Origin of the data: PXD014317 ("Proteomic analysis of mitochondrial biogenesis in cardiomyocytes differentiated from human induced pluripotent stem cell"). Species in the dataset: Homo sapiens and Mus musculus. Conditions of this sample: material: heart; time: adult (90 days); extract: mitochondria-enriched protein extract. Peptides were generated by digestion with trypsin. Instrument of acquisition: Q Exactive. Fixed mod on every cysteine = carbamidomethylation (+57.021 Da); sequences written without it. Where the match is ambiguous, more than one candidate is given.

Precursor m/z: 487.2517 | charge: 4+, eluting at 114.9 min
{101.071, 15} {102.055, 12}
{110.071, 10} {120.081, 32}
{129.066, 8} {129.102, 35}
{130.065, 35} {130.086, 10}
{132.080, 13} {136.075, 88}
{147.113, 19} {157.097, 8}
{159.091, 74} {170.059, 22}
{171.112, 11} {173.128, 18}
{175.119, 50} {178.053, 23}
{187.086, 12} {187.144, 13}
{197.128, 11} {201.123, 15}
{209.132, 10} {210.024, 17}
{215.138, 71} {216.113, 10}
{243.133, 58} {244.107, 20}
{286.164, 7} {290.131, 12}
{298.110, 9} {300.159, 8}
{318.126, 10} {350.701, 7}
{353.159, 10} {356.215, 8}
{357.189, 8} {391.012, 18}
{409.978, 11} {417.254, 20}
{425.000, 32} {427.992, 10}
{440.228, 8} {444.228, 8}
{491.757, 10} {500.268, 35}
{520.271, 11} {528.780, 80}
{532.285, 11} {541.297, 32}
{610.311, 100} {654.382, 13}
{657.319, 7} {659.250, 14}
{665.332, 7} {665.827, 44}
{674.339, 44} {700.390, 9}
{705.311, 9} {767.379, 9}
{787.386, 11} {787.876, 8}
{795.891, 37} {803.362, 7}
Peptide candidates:
#1 IELGWQYGPVRDDNKR | 99%
Mods: none
Monoisotopic mass: 1944.9806 Da
Cleavages seen: 10 of 15
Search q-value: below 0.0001
Order not shown by the fragments: I1-E2, P9-D12, N14-K15
Peak labels:
imm Q: 101.071
imm E: 102.055
imm Y: 136.075
imm W: 159.091
LG internal: 171.112
y1: 175.119
PV internal: 197.128
y3 2+: 209.132
a2: 215.138
GW-CO internal: 216.113
b2: 243.133
GW internal: 244.107
b3: 356.215
LGW internal: 357.189
y3: 417.254
y8-NH3 2+: 491.757
y8 2+: 500.268
y9-NH3 2+: 520.271
y9 2+: 528.780
y4: 532.285
y10 2+: 610.311
y11-H2O 2+: 665.332
y11-NH3 2+: 665.827
y11 2+: 674.339
y12 2+: 767.379
y13 2+: 795.891